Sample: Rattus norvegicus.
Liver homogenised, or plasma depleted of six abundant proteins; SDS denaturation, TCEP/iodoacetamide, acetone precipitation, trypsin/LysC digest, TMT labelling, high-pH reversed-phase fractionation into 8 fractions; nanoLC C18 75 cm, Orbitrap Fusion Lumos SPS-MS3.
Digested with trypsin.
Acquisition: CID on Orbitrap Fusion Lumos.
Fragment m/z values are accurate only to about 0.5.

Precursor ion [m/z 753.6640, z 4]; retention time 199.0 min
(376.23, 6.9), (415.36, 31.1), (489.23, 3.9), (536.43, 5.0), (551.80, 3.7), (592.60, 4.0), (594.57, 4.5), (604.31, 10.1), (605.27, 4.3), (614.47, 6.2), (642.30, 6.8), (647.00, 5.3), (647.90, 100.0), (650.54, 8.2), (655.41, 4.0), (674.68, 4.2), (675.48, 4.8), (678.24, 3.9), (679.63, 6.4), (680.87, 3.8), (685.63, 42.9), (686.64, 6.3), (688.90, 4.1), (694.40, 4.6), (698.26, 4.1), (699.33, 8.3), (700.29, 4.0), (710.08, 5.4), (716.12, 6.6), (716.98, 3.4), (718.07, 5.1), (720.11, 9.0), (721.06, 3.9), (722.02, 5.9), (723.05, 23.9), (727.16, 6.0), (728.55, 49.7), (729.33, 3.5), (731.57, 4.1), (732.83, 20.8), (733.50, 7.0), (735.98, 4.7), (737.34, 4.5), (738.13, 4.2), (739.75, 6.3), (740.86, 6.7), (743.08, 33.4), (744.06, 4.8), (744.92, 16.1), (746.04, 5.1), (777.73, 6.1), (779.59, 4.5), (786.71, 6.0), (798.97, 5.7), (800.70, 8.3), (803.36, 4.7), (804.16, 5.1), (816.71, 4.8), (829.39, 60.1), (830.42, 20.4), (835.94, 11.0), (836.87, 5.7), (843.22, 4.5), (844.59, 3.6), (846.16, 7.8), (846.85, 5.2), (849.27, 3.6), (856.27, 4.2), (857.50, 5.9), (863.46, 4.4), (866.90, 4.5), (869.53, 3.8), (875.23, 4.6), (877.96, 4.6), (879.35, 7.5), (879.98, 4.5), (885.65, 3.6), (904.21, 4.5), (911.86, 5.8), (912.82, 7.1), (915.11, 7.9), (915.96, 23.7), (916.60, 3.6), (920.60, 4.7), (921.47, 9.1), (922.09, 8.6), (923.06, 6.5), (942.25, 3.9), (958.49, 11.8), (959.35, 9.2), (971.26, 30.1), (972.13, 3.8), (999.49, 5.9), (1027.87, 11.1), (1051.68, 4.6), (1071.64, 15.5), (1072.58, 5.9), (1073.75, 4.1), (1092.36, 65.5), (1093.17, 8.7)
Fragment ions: 604.31 y(6) | 829.39 y(9) | 415.36 y(9)^2 | 958.49 y(10) | 1071.64 y(11) | 743.08 b(9)^2 | 835.94 b(11)^2 | 921.47 b(13)^2 | 971.26 b(14)^2 | 1027.87 b(15)^2 | 1092.36 b(16)^2 | 779.59 b(3)-H2O | 605.27 y(6) M+1 | 830.42 y(9) M+1 | 959.35 y(10) M+1 | 1072.58 y(11) M+1
Match: [TMT6plex]-LK[TMT6plex]PEC[Carbamidomethyl]LGDISVGNVLEPGAGAVMAR, probability 99%
PTMs: a TMT 6/10/11-plex tag on the N-terminus, a TMT 6/10/11-plex tag on K2 and carbamidomethylation on C5
Molecular formula: C125[13C]8H225N33[15N]2O39S2
Precursor mass error: -2.7 ppm
Share of listed intensity explained: 33%
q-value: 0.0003
Organism: Rattus norvegicus
Measured neutral mass: 3010.627 Da